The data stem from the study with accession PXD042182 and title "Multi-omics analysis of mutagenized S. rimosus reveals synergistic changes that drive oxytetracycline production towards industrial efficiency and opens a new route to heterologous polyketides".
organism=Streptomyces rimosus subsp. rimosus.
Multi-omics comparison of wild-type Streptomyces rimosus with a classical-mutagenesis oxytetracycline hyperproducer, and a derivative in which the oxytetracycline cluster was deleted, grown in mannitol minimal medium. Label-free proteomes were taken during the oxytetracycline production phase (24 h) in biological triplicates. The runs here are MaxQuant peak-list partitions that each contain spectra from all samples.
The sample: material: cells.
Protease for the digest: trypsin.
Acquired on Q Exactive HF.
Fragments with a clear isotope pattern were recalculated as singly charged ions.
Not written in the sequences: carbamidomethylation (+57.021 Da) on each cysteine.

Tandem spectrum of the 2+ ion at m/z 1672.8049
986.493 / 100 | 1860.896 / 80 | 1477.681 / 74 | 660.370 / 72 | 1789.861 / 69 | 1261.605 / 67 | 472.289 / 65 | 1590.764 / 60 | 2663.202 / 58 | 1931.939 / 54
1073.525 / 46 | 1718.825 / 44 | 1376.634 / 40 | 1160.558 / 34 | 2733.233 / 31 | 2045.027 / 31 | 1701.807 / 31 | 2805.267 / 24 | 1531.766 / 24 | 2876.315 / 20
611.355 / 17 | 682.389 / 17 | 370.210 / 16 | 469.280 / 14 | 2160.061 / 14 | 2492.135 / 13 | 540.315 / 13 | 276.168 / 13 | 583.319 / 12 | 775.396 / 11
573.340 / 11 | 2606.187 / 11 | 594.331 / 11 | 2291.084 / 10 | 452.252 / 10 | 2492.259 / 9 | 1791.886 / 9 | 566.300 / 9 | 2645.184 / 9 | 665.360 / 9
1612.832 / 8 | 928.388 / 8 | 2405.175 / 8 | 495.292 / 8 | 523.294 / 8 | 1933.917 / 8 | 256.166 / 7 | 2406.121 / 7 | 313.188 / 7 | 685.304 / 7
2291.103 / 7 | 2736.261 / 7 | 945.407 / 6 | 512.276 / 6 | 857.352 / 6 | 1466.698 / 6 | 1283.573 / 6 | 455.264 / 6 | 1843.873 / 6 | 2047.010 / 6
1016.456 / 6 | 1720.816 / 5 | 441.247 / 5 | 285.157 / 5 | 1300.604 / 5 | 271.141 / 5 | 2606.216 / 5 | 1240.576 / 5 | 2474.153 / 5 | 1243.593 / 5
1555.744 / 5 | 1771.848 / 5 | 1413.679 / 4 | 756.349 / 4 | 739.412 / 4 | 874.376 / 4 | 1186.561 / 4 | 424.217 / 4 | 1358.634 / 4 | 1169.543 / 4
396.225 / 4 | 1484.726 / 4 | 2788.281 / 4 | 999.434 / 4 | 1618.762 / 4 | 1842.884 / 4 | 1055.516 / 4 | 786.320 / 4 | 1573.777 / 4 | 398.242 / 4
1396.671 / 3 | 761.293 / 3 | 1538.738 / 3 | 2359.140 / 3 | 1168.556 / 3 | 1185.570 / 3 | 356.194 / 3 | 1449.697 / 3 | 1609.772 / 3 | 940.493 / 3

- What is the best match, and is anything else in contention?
  GVVNVAAAGNSNMDLAAAQLTDTSSPNDSTPVTR
Match probability: 99%
Other candidates: none in contention

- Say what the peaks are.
  986.493 y9
1860.896 y18
1477.681 y14
660.370 y6
1789.861 y17
1261.605 y12
472.289 y4
1590.764 y15
2663.202 y26
1931.939 y19
1073.525 y10
1718.825 y16
1376.634 y13
1160.558 y11
2045.027 y20
1701.807 y16-NH3
2876.315 y29
611.355 b7
682.389 b8
370.210 b4
469.280 b5
2160.061 y21
540.315 b6
276.168 y2
775.396 y7
573.340 y5
2606.187 y25
594.331 b7-NH3
2291.084 y22
452.252 b5-NH3
665.360 b8-NH3
523.294 b6-NH3
256.166 b3
313.188 internal VVN
1466.698 b16-H2O
1283.573 b14-NH3
455.264 y4-NH3
1843.873 y18-NH3
285.157 internal NVA
1300.604 b14
271.141 internal AAQ
2474.153 y24-H2O
1243.593 y12-H2O
1555.744 b17
1771.848 y17-H2O
1413.679 b15
739.412 b9
1358.634 y13-H2O
1484.726 b16
2788.281 y28-NH3
1842.884 y18-H2O
1055.516 y10-H2O
1396.671 b15-NH3
1538.738 b17-NH3
2359.140 b25
1168.556 b13-NH3
1185.570 b13
356.194 internal NVAA
1609.772 b18-NH3
940.493 b11

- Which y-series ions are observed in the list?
  y2, y4, y5, y6, y7, y9, y10, y11, y12, y13, y14, y15, y16, y17, y18, y19, y20, y21, y22, y25, y26 and y29.

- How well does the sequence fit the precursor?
  That is an error of +0.1 ppm, since the calculated m/z is 1672.8048.